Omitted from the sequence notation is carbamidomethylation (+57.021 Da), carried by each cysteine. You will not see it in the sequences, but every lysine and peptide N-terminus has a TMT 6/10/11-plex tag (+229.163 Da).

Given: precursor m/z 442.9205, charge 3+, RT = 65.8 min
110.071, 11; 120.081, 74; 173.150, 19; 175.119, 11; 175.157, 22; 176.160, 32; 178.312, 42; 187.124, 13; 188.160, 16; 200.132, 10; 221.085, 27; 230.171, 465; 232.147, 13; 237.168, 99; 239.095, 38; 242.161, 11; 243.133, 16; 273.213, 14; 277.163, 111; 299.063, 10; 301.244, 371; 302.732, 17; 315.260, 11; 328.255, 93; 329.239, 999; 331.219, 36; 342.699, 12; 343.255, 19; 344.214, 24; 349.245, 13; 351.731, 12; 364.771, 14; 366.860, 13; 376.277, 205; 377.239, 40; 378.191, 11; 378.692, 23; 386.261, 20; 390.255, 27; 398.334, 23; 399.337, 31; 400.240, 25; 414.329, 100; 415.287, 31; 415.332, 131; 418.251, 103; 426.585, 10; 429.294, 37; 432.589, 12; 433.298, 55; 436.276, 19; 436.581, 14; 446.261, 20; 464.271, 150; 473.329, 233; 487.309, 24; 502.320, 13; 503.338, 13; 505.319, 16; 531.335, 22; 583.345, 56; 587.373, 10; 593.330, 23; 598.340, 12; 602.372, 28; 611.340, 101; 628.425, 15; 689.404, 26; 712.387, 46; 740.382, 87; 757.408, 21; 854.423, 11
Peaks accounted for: 376.277 -> y1+ | 473.329 -> y2+ | 237.168 -> y2++ | 587.373 -> y3+ | 377.239 -> b1+ | 464.271 -> b2+ | 611.340 -> b3+ | 740.382 -> b4+ | 854.423 -> b5+ | 446.261 -> b2-H2O+ | 593.330 -> b3-H2O+ | 349.245 -> a1+ | 436.276 -> a2+ | 583.345 -> a3+ | 712.387 -> a4+ | 120.081 -> imm F | 230.171 -> tag ion
Shortlist:
  FSFENPK (confidence 0.99)
Mods: only the fixed ones; Chemical formula: C57[13C]8H97N11[15N]2O16; Bond coverage: 6 of 6; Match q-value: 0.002; Residues whose order the peaks leave open: none

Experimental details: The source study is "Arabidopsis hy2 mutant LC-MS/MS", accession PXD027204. The sample was prepared from Arabidopsis thaliana. Experimental condition: strain: Col-4; material: seedlings; genotype: wild type; medium: half-strength Murashige and Skoog, 1% sucrose, agar; fraction: 5. Cleavage enzyme: trypsin. Fragment spectra were generated by HCD and measured on Orbitrap Fusion Lumos.